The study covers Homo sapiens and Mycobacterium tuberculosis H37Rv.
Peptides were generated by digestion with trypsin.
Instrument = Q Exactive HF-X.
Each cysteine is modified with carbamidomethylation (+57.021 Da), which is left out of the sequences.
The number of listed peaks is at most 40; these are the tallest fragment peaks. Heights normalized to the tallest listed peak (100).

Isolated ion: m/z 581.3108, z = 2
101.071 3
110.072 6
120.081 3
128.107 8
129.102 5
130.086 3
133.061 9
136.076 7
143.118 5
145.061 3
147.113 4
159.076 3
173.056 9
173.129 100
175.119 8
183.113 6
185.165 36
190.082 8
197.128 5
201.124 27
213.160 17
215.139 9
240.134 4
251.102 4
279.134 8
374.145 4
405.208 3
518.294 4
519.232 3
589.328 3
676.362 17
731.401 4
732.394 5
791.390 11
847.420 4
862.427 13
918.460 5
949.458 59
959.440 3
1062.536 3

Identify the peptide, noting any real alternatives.
VLSADSALTER (confident)

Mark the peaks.
949.458 y9
185.165 a2
213.160 b2
676.362 y6
862.427 y8
791.390 y7
175.119 y1
518.294 y4
589.328 y5
1062.536 y10
405.208 y3

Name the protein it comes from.
LexA repressor (lexA, P9WHR7, Mycobacterium tuberculosis), residues 20 to 30.

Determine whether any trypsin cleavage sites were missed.
No, none.

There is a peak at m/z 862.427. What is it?
The peak at m/z 862.427 is y8: the last 8 residues (ADSALTER), charge 1+.